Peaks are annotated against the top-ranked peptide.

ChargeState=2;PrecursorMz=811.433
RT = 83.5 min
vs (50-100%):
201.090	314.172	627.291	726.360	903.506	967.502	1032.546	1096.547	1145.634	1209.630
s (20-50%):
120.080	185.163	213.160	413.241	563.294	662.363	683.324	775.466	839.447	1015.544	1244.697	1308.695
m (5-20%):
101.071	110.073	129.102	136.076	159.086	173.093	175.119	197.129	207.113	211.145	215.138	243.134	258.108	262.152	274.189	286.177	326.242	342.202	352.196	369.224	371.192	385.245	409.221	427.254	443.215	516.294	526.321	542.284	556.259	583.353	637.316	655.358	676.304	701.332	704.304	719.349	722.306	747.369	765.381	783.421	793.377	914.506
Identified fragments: {"101.071": "imm(Q)", "120.080": "imm(F)", "173.093": "a2", "175.119": "y1", "201.090": "b2", "213.160": "int IV", "215.138": "int EI-CO", "243.134": "int EI", "258.108": "int EQ", "262.152": "y2", "286.177": "a3", "314.172": "b3", "326.242": "int IVL", "342.202": "int EIV", "371.192": "int LEQ", "385.245": "a4", "409.221": "y3", "413.241": "b4", "526.321": "b5", "556.259": "y4", "563.294": "y5-CH4SO", "627.291": "y5", "655.358": "b6", "662.363": "y6-CH4SO", "726.360": "y6", "783.421": "b7", "839.447": "y7", "903.506": "y8-CH4SO", "967.502": "y8", "1032.546": "y9-CH4SO", "1096.547": "y9", "1145.634": "y10-CH4SO", "1209.630": "y10", "1244.697": "y11-CH4SO", "1308.695": "y11"}
ID: AEIVLEQIVAM(ox)FSR
Reliability: 99%
PTMs: oxidation on M11
Calculated mass: 1620.8545 Da
Intensity explained: 76%
Order not shown by the fragments: A1-E2

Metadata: Digested with trypsin.